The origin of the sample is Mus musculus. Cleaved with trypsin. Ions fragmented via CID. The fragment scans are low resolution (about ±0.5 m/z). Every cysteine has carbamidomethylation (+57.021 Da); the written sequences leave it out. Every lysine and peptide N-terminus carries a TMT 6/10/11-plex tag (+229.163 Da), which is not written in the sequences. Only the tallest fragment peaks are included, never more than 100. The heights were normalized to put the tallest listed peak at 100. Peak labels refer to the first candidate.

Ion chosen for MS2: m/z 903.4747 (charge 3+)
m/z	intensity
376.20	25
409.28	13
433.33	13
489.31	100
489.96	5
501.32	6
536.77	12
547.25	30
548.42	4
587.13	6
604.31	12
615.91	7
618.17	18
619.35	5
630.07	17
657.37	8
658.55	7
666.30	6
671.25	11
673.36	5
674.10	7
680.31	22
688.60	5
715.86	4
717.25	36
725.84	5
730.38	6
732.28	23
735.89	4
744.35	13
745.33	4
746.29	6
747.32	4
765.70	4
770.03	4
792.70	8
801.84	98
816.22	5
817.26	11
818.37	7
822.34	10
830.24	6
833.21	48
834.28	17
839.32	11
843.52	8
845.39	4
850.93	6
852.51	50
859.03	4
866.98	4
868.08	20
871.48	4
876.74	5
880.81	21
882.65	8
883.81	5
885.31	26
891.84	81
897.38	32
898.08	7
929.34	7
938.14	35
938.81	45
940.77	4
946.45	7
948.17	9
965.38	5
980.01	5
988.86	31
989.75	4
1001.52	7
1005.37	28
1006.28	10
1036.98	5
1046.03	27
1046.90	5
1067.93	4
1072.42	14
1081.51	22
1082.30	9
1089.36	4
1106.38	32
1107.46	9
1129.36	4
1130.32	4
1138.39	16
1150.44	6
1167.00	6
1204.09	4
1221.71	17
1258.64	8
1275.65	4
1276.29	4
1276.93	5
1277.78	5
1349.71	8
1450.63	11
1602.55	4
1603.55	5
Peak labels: 801.84 = b10++, 852.51 = b11++, 833.21 = y6, 938.81 = b13++, 1106.38 = y9, 988.86 = b14++, 547.25 = y3, 1005.37 = y8, 1046.03 = b15++, 376.20 = y1, 732.28 = y5, 680.31 = b8++, 1081.51 = b16++, 880.81 = b12++, 618.17 = y4, 630.07 = b7++, 834.28 = y6 M+1, 1221.71 = y10, 1138.39 = b17++, 1072.42 = b6, 744.35 = b9++, 433.33 = y2, 409.28 = b3++, 536.77 = b6++, 1450.63 = y12, 671.25 = b2-NH3 or b8-H2O++, 817.26 = b3, 1006.28 = y8 M+1, 948.17 = y7, 1107.46 = y9 M+1, 792.70 = b10-H2O++, 1258.64 = b7, 1349.71 = y11, 818.37 = b3 M+1, 946.45 = y16++, 1001.52 = b5, 1167.00 = b18++, 619.35 = y4 M+1, 725.84 = y12++, 548.42 = y3 M+1
Possible sequences:
- KTEPSAWTQDTGDTNANGK | 99%
Modified residues: only the fixed ones
Chemical formula: C107[13C]12H189N28[15N]3O40
Theoretical neutral mass: 2707.4022 Da
Share of listed intensity explained: 56%
Backbone bonds with an ion: 15 of 18
From protein: Protein LYRIC (Mtdh, Q80WJ7)
Residues: 313-331